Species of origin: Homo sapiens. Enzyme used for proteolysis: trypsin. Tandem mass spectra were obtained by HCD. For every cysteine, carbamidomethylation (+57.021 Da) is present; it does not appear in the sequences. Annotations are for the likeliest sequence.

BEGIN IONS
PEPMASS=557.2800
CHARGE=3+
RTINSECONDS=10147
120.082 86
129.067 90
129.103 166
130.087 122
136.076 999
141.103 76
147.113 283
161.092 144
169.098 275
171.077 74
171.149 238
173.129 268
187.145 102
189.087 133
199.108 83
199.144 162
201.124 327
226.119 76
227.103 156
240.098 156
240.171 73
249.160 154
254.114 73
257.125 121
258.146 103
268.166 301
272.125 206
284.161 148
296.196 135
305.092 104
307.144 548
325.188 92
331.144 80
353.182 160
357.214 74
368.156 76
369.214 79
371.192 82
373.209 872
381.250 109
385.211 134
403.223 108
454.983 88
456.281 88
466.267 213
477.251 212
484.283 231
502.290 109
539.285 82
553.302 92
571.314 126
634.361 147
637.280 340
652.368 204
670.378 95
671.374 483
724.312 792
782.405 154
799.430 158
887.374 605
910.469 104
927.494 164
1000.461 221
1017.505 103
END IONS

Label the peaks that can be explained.
  147.113 y1+ +K
  307.144 y2+ +C
  477.251 y4+ +GI
  637.280 y5+ +C
  724.312 y6+ +S
  887.374 y7+ +Y
  1000.461 y8+ +L
  189.087 b2+ +TS
  403.223 b4+ +TL
  571.314 b6+ +PA
  670.378 b7+ +V
  129.103 y1-H2O+
  130.087 y1-NH3+
  171.077 b2-H2O+
  272.125 b3-H2O+
  385.211 b4-H2O+
  553.302 b6-H2O+
  652.368 b7-H2O+
  161.092 a2+
  141.103 int(PA-CO)
  169.098 int(PA)
  268.166 int(PAV)
  305.092 int(SCG)
  331.144 int(CGI)
  381.250 int(LPAV)
  136.076 Imm-Y

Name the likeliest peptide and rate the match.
{"TSTLPAVLYSCGICK": "99%"}
Probable second peptide in the scan: ISLSTLQQQLGQPEK, charge 3, m/z 557.31; its peaks: b2+ 201.124, y3+ 373.209, b5+ 502.290, y6+ 671.374, y7+ 799.430, y8+ 927.494